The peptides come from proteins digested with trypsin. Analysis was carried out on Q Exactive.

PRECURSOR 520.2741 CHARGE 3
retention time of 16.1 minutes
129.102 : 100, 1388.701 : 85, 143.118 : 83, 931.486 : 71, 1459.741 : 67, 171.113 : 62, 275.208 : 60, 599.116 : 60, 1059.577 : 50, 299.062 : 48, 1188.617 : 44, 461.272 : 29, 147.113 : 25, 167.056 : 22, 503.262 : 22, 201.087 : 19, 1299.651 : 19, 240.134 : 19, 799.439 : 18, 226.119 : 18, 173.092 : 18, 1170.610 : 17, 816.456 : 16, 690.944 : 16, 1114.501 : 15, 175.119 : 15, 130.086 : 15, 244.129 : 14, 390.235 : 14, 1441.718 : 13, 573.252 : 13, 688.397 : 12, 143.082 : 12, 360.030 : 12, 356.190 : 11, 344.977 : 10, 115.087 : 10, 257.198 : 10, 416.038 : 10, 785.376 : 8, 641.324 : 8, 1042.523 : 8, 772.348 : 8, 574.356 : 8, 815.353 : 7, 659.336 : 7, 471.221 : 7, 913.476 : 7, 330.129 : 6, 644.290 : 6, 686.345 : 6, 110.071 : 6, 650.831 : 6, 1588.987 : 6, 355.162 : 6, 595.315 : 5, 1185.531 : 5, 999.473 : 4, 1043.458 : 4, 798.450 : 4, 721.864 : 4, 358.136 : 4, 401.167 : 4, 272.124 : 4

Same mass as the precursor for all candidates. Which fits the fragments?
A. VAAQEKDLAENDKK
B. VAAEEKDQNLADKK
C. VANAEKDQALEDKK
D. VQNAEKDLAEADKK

Answer: B (VAAEEKDQNLADKK).

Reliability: 99%
Labelled peaks:
y1	147.113
y2	275.208
y3	390.235
y4	461.272
y5	574.356
y6	688.397
y7	816.456
y8	931.486
y9	1059.577
y10	1188.617
y11²⁺	659.336
y12	1388.701
y13	1459.741
b2	171.113
y1-H2O	129.102
y1-NH3	130.086
y2-H2O	257.198
y7-H2O	798.450
y8-H2O	913.476
y10-H2O	1170.610
y11-H2O	1299.651
y12-NH3²⁺	686.345
y13-H2O	1441.718
y13-NH3²⁺	721.864
a2	143.118
internal-AA-CO	115.087
internal-AA	143.082
internal-AE-CO	173.092
internal-AE	201.087
internal-KD	244.129
internal-AAE	272.124
internal-AEE	330.129
internal-QNL	356.190
internal-DQN	358.136
internal-AAEE	401.167
internal-DQNL	471.221